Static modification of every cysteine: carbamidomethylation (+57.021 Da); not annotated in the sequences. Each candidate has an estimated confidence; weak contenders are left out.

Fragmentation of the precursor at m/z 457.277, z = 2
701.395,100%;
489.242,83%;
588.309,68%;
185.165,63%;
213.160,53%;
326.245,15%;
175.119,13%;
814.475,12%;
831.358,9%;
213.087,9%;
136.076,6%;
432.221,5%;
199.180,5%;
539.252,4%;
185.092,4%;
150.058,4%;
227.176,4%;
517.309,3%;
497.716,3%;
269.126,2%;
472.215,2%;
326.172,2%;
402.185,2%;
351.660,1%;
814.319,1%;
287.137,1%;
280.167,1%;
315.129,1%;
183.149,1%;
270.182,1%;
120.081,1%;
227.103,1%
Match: VLLVGGAER 0.99
Modified residues: none
Formula: C40H72N12O12
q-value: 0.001
Observed mass: 912.539 Da
Fragment annotation: y7 = 701.395, y5 = 489.242, y6 = 588.309, a2 = 185.165, b2 = 213.160, b3 = 326.245, y1 = 175.119, y8 = 814.475, y4 = 432.221, int LL-CO = 199.180, int LL = 227.176, y5-NH3 = 472.215, y2-NH3 = 287.137, int GGAE = 315.129, int LVG = 270.182

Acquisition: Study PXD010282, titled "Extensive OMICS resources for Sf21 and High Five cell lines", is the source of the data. Species listed for the study: Spodoptera frugiperda and Trichoplusia ni. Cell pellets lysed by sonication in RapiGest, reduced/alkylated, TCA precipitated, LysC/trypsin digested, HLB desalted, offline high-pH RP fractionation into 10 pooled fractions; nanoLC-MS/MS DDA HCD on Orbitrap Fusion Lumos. Conditions of this sample: strain: High Five; material: cells; extract: tryptic peptides, high pH reversed-phase prefractionated; method: MaxQuant Andromeda peak list, HCD FTMS. Proteolytic enzyme: trypsin. Fragment m/z values are singly charged equivalents where a charge could be assigned, and as recorded otherwise.